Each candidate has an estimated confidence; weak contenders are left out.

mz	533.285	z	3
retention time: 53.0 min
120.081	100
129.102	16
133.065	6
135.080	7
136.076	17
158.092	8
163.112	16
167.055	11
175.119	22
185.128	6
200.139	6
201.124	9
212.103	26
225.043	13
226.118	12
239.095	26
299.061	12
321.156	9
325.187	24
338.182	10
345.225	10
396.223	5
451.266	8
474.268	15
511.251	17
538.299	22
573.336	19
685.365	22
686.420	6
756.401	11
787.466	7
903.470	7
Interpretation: IAPNLADFAFSLYR 99%
Modified residues: none
Calculated monoisotopic mass: 1596.8300 Da
Explained intensity: 64%
Cleavages seen: 9 of 13
Ion assignments:
- 120.081: F immonium
- 136.076: Y immonium
- 158.092: y1-NH3
- 175.119: y1
- 185.128: b2
- 201.124: internal SL
- 212.103: internal PN
- 321.156: y2-NH3
- 325.187: internal PNL
- 338.182: y2
- 396.223: b4
- 451.266: y3
- 511.251: internal FSLY
- 538.299: y4
- 685.365: y5
- 756.401: y6
- 903.470: y7
Probable co-eluting peptide: KAPQVSTPTLVEIGR [z=3] - b2 200.139, y3 345.225, y4 474.268, y5 573.336, y6 686.420, y7 787.466

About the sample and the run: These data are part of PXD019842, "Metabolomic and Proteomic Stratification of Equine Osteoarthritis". Species: Equus caballus. Experimental condition: material: synovial fluid; extract: native (no depletion). The digesting enzyme was trypsin. Spectra from Q Exactive.